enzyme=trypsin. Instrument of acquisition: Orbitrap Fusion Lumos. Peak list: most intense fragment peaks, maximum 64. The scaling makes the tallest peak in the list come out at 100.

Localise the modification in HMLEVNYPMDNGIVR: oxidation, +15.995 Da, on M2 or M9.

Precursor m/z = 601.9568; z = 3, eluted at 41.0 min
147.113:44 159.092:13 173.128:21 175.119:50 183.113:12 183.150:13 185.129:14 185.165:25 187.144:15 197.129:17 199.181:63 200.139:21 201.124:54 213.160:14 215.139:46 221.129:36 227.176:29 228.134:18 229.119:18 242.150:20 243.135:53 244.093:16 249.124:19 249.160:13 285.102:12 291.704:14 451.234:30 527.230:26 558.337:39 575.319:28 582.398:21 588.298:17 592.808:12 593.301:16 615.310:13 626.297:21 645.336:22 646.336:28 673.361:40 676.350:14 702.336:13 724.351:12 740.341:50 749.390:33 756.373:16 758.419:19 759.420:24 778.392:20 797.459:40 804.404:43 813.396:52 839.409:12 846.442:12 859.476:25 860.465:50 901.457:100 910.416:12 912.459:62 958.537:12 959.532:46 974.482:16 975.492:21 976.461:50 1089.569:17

The modification resides on M2; written in full, HM(ox)LEVNYPMDNGIVR. Ion evidence (b6 at 740.341, y7 at 804.404 and y8 at 901.457) fits M2, not M9.

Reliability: 98%
Annotation:
y8	901.46
y1	175.12
b6	740.34
y7	804.40
y6	673.36
y5	558.34
y8²⁺	451.23
b4	527.23
b5	626.30
b2	285.10
b7-CH4SO	839.41